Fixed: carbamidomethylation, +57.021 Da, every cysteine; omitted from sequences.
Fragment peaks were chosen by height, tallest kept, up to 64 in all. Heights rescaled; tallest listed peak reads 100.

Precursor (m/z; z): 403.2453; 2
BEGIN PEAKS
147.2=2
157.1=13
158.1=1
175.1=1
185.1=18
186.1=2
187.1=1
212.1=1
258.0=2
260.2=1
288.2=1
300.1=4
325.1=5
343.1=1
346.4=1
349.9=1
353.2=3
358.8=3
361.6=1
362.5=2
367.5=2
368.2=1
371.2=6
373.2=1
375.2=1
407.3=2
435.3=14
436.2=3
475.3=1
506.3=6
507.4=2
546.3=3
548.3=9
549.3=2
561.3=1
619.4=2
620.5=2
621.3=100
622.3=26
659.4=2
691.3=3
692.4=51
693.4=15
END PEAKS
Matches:
1. IADVFIK	0.99
Modifications: none; Precursor mass error: +1.9 ppm; Bonds covered: 4 of 6; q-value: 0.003; Protein: Uncharacterized protein (mhp493, Q600G2); Species: Mesomycoplasma hyopneumoniae; Measured neutral mass: 804.476 Da; Termini: one end was not made by the enzyme; Residues whose order the peaks leave open: V4-F5, I6-K7
Peak annotations:
mz,ion
621.3,y(5)
692.4,y(6)
622.3,y(5) isotope
185.1,b(2)
693.4,y(6) isotope
157.1,a(2)
506.3,y(4)
371.2,a(4)
300.1,b(3)
546.3,b(5)
507.4,y(4) isotope

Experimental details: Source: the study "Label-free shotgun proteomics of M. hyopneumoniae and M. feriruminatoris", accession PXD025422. Species in the dataset: Mesomycoplasma hyopneumoniae 232 and Mycoplasma feriruminatoris. Enzymatic digestion was performed using trypsin. Fragmentation by CID; spectra measured on LTQ Orbitrap Velos. Expect fragment mass errors of up to 0.5 m/z.